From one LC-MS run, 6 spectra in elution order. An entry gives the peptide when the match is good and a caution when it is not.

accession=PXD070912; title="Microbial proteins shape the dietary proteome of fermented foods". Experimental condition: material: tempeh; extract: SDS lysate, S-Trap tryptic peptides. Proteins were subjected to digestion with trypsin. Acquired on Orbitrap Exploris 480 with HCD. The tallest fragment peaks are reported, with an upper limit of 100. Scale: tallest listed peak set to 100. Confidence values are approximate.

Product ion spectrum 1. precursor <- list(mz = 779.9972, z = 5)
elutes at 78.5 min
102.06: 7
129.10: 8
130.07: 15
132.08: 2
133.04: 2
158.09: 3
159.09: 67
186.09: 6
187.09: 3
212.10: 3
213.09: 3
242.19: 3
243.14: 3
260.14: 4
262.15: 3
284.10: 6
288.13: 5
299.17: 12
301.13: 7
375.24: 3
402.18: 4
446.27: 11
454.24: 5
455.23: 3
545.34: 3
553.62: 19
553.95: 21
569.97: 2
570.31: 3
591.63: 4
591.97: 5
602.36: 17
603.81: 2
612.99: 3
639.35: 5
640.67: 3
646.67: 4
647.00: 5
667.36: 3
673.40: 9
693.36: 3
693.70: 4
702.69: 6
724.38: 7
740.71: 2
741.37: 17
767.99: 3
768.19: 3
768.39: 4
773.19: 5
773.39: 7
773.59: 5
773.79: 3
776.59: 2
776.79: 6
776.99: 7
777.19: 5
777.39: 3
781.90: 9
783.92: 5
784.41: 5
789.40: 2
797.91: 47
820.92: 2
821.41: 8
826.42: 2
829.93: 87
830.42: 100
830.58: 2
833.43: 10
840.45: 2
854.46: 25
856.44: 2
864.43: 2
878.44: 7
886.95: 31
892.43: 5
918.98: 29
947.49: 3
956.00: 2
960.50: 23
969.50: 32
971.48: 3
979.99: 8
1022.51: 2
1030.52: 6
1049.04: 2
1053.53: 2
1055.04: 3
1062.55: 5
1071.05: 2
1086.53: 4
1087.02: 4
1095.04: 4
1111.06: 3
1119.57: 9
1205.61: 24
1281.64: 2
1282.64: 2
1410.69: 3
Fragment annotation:
102.06 → immonium E
133.04 → immonium C(cam)
158.09 → a2
159.09 → immonium W
186.09 → b2
212.10 → int(NP)
213.09 → int(PD)
242.19 → int(LK)
260.14 → int(TW-CO)
262.15 → y2
288.13 → int(TW)
299.17 → b3
301.13 → int(WN)
375.24 → y3
402.18 → int(TWN)
446.27 → y4
454.24 → int(PNNK)
545.34 → y5
553.62 → y15 3+
553.95 → y15 3+ isotope
569.97 → b16 3+
570.31 → b16 3+ isotope
591.63 → y16 3+
591.97 → y16 3+ isotope
602.36 → y6
612.99 → b17 3+
639.35 → b6
646.67 → b18 3+
647.00 → b18 3+ isotope
667.36 → y12 2+
673.40 → y7
724.38 → y13 2+
741.37 → b14 2+
776.59 → precursor-NH3 5+
776.79 → precursor-NH3 5+ isotope
776.99 → precursor-NH3 5+ 2nd isotope
777.19 → precursor-NH3 5+ 3rd isotope
789.40 → b15-NH3 2+
797.91 → b15 2+
820.92 → y15-H2O 2+
821.41 → y15-NH3 2+
829.93 → y15 2+
830.42 → y15 2+ isotope
833.43 → y8
854.46 → b16 2+
878.44 → y16-NH3 2+
886.95 → y16 2+
918.98 → b17 2+
960.50 → b18-H2O 2+
969.50 → b18 2+
979.99 → y17 2+
1030.52 → y18 2+
1053.53 → b19-H2O 2+
1062.55 → b19 2+
1095.04 → y19 2+
1111.06 → b20-NH3 2+
1119.57 → b20 2+
1205.61 → y11
Candidate sequences:
1. NALKPDNRIESEGGLIETWNPNNKPFQC(cam)AGVALSR, confident, 99%

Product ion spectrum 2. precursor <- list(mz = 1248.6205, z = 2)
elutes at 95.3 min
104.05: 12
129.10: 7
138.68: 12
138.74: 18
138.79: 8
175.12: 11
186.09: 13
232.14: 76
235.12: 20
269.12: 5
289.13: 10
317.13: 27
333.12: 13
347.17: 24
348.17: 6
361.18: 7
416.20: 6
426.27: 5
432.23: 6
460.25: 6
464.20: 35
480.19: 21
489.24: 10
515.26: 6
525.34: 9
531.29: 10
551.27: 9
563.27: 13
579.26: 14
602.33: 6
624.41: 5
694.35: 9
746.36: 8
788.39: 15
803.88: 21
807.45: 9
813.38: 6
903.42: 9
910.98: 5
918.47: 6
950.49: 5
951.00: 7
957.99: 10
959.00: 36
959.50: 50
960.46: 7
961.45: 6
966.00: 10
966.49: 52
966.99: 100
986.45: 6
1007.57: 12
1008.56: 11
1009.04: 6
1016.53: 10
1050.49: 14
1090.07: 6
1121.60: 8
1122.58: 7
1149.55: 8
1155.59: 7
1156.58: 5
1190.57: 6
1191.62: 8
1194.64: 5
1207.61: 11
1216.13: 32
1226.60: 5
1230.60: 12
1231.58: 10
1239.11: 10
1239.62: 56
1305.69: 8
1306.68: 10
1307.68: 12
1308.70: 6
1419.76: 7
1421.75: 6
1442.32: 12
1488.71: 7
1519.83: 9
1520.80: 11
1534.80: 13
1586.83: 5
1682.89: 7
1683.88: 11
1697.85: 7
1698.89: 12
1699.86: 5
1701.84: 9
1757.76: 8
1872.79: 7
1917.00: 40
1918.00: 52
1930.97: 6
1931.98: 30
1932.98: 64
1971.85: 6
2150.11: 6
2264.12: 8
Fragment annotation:
104.05 → immonium M
175.12 → y1
186.09 → b2
232.14 → y2
269.12 → b3-CH4SO
333.12 → b3
347.17 → y3
416.20 → b4-CH4SO
460.25 → y4
480.19 → b4
515.26 → b5-CH4SO
531.29 → y5
551.27 → a5
579.26 → b5
694.35 → y6
807.45 → y7
813.38 → b7
910.98 → y16 2+
950.49 → y17-H2O 2+
951.00 → y17-NH3 2+
959.50 → y17 2+
1007.57 → y9
1009.04 → y18 2+
1121.60 → y10
1190.57 → b10
1191.62 → y21 2+
1239.62 → precursor-H2O 2+
1306.68 → y12
1307.68 → y12 isotope
1419.76 → y13
1520.80 → y14
1683.88 → y15
1918.00 → y17
2150.11 → b19
Candidate sequences:
1. NAM(ox)FVPHYTLNANSIIYALN(deam)GR, confident, 99%

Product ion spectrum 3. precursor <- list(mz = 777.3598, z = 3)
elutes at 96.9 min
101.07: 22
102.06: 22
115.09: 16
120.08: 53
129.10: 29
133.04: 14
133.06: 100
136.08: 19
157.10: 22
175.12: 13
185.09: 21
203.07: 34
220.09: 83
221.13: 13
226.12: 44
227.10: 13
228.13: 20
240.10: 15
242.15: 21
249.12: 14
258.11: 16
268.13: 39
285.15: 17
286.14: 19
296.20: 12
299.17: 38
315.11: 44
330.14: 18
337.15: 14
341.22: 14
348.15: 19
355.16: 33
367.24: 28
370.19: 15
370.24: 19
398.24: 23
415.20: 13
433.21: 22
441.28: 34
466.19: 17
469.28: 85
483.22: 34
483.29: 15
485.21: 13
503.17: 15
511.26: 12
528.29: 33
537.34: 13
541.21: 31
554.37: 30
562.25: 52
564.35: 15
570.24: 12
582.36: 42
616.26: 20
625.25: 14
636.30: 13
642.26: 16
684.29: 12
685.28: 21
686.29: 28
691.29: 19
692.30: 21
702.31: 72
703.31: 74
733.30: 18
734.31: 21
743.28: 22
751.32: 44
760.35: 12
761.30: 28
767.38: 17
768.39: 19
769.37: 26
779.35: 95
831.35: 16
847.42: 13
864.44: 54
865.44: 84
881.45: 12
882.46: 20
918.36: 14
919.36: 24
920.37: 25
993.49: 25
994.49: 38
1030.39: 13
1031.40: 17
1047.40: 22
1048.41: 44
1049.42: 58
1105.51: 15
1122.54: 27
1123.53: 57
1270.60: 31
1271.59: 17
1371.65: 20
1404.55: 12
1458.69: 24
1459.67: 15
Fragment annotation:
101.07 → a2
102.06 → immonium E
120.08 → immonium F
133.04 → immonium C(cam)
133.06 → y1
203.07 → y2-NH3
220.09 → y2
228.13 → int(GVA)
242.15 → b3
299.17 → b4
315.11 → int(PGC(cam))
330.14 → y3-H2O
337.15 → int(EPQ-H2O)
341.22 → int(ALGV)
348.15 → y3
355.16 → int(EPQ)
370.24 → a5
398.24 → b5
441.28 → a6
469.28 → b6
541.21 → int(PGC(cam)PE)
554.37 → a7
564.35 → b7-H2O
582.36 → b7
642.26 → int(PGC(cam)PET)
685.28 → y6-NH3
702.31 → y6
733.30 → int(PETFEE)
831.35 → y7
Candidate sequences:
1. GALGVAIPGC(cam)PETFEEPQEQSN, confident, 99%

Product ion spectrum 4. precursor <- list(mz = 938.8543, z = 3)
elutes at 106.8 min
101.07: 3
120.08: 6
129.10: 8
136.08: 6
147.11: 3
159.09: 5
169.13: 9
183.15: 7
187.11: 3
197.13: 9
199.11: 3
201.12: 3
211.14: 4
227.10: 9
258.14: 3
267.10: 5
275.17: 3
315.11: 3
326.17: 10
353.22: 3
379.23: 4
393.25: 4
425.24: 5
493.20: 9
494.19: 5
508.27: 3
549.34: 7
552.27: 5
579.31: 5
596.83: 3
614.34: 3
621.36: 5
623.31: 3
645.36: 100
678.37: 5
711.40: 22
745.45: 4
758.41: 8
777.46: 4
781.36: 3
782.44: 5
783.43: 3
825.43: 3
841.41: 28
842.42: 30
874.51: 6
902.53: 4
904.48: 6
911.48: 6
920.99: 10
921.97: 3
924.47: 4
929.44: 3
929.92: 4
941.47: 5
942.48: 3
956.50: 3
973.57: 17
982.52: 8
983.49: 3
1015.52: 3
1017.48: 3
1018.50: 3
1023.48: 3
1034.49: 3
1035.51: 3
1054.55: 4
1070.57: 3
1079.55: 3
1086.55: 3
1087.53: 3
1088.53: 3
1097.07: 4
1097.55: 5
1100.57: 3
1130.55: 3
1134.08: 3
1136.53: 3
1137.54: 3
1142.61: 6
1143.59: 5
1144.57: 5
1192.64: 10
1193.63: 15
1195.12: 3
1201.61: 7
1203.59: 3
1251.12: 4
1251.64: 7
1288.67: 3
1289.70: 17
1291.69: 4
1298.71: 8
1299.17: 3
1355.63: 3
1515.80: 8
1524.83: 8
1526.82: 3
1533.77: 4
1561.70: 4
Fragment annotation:
101.07 → immonium Q
129.10 → y1-H2O
147.11 → y1
169.13 → int(PV-CO)
183.15 → int(PL-CO)
197.13 → int(PV)
199.11 → int(EP-CO)
201.12 → a2
211.14 → int(PL)
227.10 → int(EP)
258.14 → y2-NH3
275.17 → y2
326.17 → b3
353.22 → int(PALA)
379.23 → int(PPLA)
393.25 → int(PVPV)
425.24 → b4
508.27 → int(PPLAE)
549.34 → int(PVPALA)
552.27 → int(PVEPE)
579.31 → int(PPLAEA)
596.83 → y11 2+
614.34 → y5
621.36 → b6
645.36 → y12 2+
711.40 → y6
758.41 → y14 2+
782.44 → y7
902.53 → b9
911.48 → y8
920.99 → y17 2+
956.50 → y18 2+
973.57 → b10
982.52 → y9
1192.64 → y11
1289.70 → y12
1515.80 → y14
1524.83 → b15
Candidate sequences:
1. VEPVPVPALAPVEPEPPLAEAPPLEQK via the M+1 peak, confident, 99%

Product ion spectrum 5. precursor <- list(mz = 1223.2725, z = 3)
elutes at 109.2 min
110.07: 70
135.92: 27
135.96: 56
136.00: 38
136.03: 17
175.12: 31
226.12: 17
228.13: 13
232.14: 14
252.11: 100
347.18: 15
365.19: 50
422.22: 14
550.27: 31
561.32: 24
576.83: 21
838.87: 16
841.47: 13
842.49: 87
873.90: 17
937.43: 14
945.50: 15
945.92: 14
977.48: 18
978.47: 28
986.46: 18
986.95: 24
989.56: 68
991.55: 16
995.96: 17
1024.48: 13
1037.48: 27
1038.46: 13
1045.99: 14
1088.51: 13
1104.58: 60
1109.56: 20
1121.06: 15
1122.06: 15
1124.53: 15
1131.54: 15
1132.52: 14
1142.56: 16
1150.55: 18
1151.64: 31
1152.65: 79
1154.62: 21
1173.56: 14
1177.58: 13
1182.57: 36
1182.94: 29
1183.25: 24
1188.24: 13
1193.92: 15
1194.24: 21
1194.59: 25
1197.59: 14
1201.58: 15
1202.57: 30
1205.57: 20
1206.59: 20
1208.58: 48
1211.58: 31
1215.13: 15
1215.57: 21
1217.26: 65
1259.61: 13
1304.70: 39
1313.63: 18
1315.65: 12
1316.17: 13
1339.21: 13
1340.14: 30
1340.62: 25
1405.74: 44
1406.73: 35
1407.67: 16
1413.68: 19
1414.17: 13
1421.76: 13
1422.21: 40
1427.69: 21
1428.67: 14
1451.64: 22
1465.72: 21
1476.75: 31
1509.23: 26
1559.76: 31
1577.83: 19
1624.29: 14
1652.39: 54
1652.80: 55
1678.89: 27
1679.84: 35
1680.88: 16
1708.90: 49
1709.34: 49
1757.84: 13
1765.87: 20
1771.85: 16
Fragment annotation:
110.07 → immonium H
175.12 → y1
226.12 → int(PQ)
228.13 → int(NI)
252.11 → b2
347.18 → b3-H2O
365.19 → b3
422.22 → b4
550.27 → b5
561.32 → y4
842.49 → y7
873.90 → b16 2+
937.43 → b18-NH3 2+
986.46 → b19-H2O 2+
986.95 → b19-NH3 2+
989.56 → y8
1037.48 → b10
1045.99 → b20 2+
1104.58 → y9
1109.56 → y21 2+
1132.52 → b11-H2O
1150.55 → b11
1173.56 → b23-H2O 2+
1177.58 → y33 3+
1182.57 → b23 2+
1217.26 → precursor-H2O 3+
1304.70 → y11
1313.63 → b12
1316.17 → y24 2+
1340.14 → b26 2+
1405.74 → y12
1413.68 → b27 2+
1422.21 → y26 2+
1465.72 → y27 2+
1509.23 → y28 2+
1559.76 → y29 2+
1577.83 → y14
1678.89 → y15
1765.87 → y33 2+
Candidate sequences:
1. HNIGQTSSPDIYHPQAGSVTTATSLDFPALSWLR, leaning, 75%

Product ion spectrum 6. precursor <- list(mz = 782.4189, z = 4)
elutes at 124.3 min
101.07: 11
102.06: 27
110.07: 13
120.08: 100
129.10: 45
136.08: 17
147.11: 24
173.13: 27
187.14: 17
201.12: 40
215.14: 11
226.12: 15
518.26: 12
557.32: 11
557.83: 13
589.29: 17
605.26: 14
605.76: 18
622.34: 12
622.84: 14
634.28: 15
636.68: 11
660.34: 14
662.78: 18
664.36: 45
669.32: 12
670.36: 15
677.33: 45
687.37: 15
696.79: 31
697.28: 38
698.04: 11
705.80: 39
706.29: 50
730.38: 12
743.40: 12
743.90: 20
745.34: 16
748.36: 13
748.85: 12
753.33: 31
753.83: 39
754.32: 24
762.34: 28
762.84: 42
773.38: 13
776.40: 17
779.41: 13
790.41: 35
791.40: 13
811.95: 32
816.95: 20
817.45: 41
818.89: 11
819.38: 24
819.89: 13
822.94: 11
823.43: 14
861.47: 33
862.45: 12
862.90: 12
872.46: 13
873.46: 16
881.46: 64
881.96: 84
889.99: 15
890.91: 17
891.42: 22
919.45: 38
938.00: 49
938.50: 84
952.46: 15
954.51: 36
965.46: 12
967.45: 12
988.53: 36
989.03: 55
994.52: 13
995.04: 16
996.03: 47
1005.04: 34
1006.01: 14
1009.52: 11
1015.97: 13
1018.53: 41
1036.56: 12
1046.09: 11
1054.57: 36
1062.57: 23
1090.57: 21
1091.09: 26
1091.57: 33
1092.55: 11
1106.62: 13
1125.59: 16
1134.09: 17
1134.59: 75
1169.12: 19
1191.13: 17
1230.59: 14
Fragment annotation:
102.06 → immonium E
129.10 → y1-H2O
147.11 → y1
636.68 → b19 3+
670.36 → b20 3+
677.33 → y6
773.38 → y7-NH3
779.41 → b23 3+
790.41 → y7
791.40 → y23 3+
811.95 → b16 2+
861.47 → b17 2+
889.99 → b18 2+
919.45 → y8
954.51 → b19 2+
996.03 → b20-H2O 2+
1005.04 → b20 2+
1018.53 → y9
1054.57 → b21 2+
Candidate sequences:
1. KPLDKATEGGREVLGAVGETVVEIGENMVK via the M+1 peak, fairly confident, 90%